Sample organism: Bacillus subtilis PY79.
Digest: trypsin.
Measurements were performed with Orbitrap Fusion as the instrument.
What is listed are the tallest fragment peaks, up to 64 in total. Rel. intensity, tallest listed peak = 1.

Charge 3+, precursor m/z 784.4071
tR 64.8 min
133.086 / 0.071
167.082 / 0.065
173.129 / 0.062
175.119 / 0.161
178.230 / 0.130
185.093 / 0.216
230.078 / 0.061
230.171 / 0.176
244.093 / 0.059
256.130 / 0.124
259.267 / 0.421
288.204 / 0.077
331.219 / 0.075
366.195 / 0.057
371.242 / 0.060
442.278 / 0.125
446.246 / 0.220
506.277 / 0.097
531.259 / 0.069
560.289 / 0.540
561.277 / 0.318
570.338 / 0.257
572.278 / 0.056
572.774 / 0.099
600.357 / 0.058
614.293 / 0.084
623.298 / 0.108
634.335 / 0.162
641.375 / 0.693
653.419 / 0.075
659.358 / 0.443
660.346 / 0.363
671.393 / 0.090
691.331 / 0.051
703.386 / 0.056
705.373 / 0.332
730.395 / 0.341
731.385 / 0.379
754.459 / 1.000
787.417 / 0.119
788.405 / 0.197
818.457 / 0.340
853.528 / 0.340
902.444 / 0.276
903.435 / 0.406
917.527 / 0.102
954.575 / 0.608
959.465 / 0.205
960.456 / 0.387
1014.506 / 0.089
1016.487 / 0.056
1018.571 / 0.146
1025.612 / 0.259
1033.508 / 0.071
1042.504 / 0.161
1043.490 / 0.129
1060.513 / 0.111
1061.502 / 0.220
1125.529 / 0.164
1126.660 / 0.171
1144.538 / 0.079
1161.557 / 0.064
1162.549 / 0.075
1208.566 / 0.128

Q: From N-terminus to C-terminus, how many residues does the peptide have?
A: The peptide has 21 residues.

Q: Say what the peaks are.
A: 175.119 (y1), 288.204 (y2), 506.277 (y4), 634.335 (y5), 705.373 (y6), 818.457 (y7), 917.527 (y8), 1018.571 (y9), 331.219 (b1), 560.289 (b3), 659.358 (b4), 730.395 (b5), 787.417 (b6), 902.444 (b7), 959.465 (b8), 1060.513 (b9), 1161.557 (b10), 371.242 (y3-CH4SO), 442.278 (y4-CH4SO), 570.338 (y5-CH4SO), 641.375 (y6-CH4SO), 754.459 (y7-CH4SO), 853.528 (y8-CH4SO), 954.575 (y9-CH4SO), 1025.612 (y10-CH4SO), 1126.660 (y11-CH4SO), 1042.504 (b9-H2O), 1043.490 (b9-NH3), 1144.538 (b10-NH3), 230.078 (int(GDG)), 244.093 (int(AGD)), 230.171 (intact tag)

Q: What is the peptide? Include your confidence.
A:
1. [TMT6plex]-TNDVAGDGTTTATVLAQAM[Oxidation]IR (prob. 0.99)

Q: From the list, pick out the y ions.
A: y1, y2, y4, y5, y6, y7, y8 and y9.